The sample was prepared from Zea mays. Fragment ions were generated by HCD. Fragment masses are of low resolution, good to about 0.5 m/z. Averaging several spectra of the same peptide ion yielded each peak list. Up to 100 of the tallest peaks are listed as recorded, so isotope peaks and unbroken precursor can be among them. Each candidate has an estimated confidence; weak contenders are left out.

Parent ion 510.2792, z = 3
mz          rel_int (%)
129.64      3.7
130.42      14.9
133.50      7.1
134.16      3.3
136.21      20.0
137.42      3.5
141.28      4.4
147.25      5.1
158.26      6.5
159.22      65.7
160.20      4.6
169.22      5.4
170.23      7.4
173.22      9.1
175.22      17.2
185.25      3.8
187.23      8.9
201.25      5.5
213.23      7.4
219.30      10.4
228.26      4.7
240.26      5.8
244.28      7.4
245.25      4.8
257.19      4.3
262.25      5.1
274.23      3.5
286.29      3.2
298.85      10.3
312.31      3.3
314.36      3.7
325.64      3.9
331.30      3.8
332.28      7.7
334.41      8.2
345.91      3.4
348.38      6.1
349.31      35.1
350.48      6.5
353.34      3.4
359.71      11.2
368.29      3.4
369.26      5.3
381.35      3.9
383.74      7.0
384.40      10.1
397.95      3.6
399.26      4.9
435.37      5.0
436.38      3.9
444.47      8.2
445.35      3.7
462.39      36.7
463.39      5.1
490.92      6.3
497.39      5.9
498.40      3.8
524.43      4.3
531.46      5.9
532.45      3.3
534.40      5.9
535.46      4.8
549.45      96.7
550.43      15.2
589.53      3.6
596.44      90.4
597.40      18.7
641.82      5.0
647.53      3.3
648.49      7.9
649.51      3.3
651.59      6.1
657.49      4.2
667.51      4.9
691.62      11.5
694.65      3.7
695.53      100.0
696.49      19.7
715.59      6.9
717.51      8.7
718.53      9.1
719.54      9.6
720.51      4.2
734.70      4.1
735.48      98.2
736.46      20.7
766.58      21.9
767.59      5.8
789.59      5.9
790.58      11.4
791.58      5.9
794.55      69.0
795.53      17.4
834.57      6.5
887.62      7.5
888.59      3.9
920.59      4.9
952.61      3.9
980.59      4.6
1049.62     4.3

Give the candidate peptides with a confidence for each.
VQRPDVVWSLSSR (99%)

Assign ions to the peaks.
ion	m/z
y1	175.22
y2	262.25
y3	349.31
y4	462.39
y5	549.45
y6	735.48
y6++	368.29
y7	834.57
y11++	651.59
y12++	715.59
b2	228.26
b3	384.40
b5	596.44
b5++	298.85
b6	695.53
b7	794.55
b8	980.59
b8++	490.92
b9++	534.40
y2-H2O	244.28
y3-H2O	331.30
y3-NH3	332.28
y4-H2O	444.47
y6-H2O	717.51
imm(W)	159.22
y3 13C	350.48
y5 13C	550.43
b5 13C	597.40
b6 13C	696.49
y6 13C	736.46
b7 13C	795.53